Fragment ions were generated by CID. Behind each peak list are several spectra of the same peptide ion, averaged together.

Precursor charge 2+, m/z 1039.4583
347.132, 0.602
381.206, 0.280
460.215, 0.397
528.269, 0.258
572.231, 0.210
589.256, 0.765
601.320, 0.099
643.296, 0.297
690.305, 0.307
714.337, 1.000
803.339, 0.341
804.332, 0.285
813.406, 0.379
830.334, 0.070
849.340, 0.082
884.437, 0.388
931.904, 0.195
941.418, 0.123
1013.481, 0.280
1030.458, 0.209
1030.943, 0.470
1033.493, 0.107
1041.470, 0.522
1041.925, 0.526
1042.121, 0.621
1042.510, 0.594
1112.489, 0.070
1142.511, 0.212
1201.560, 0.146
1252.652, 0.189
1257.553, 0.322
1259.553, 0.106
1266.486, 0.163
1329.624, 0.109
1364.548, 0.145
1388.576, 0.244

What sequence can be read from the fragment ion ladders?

With a charge of 2+, the precursor at m/z 1039.4583 amounts to 2076.902 Da as a neutral molecule.

y series, C-terminal residue first, counted from water plus a proton (19.018):
y? 381.206: +362.188 = residues left unassigned
y? 528.269: +147.063 = F
y? 643.296: +115.027 = D
y? 714.337: +71.041 = A
y? 813.406: +99.069 = V
y? 884.437: +71.031 = A
y? 1013.481: +129.044 = E
y? 1142.511: +129.030 = E
y? 1257.553: +115.042 = D
y? 1388.576: +131.023 = M
Taking the last y ion from MH+ leaves 689.33 = residues left unassigned

Reading the b ions from the N-terminus, with a proton (1.007) as the start:
b? 347.132: +346.125 = residues left unassigned
b? 460.215: +113.083 = L/I
b? 589.256: +129.041 = E
b? 690.305: +101.049 = T
b? 1364.548: +674.243 = residues left unassigned

Putting the steps together: [gap 346.125]LETMDEEAVADF[gap 362.188]. This is not a full sequence. Leu and Ile weigh the same, so both are written L.

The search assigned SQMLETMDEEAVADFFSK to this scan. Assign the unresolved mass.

SQM weighs 346.131, for the gap of 346.125.
FSK weighs 362.195, for the gap of 362.188.
Its calculated mass is 2076.902 Da, and the precursor gives 2076.902.

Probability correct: 99%
Fragment annotation: 347.13 b3, 381.21 y3, 460.22 b4, 528.27 y4, 572.23 b5-NH3, 589.26 b5, 643.30 y5, 690.31 b6, 714.34 y6, 803.34 b7-H2O, 804.33 b7-NH3, 813.41 y7, 884.44 y8, 931.90 y16 2+, 1013.48 y9, 1030.46 p-H2O 2+, 1030.94 p-NH3 2+, 1142.51 y10, 1257.55 y11, 1364.55 b12, 1388.58 y12